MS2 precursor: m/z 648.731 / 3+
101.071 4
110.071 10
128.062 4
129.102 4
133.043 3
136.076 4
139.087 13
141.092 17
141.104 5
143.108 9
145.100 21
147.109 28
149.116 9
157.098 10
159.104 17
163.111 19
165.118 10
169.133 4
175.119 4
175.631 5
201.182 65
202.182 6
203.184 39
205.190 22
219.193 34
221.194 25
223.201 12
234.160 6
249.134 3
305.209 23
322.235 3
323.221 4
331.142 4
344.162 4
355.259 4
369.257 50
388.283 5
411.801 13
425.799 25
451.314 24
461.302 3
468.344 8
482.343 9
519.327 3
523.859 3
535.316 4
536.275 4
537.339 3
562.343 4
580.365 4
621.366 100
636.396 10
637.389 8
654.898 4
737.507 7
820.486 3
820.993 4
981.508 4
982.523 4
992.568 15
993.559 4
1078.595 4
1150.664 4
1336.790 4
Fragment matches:
451.314 y1
636.396 y3
981.508 y6
737.507 b1
369.257 b1²⁺
425.799 b2²⁺
482.343 b3²⁺
654.898 b6²⁺
562.343 y2-NH3
523.859 b4-H2O²⁺
101.071 Imm-Q
305.209 intact tag
Likeliest peptide: [+304.2054]-K[+304.2054]LLTEDGQK[+304.2054]
Match probability: 0.95
Other candidates: none
PTMs: an iTRAQ 8-plex tag on the N-terminus, an iTRAQ 8-plex tag on K1 and an iTRAQ 8-plex tag on K9
Explained intensity: 21%
Cleavages seen: 5 of 8
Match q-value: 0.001
Protein: Mitochondrial adenyl nucleotide antiporter SLC25A24 (SLC25A24, A0A452FU92)
Species: Capra hircus
Precursor neutral mass: 1943.171 Da

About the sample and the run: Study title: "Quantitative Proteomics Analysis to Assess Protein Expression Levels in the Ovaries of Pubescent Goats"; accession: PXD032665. Taxonomy: Capra hircus. Recorded for this sample: strain: Anhui white goat; material: ovary; itraq mix: prepubertal and pubertal ovaries. The peptides result from digestion with trypsin. Source instrument: Q Exactive HF.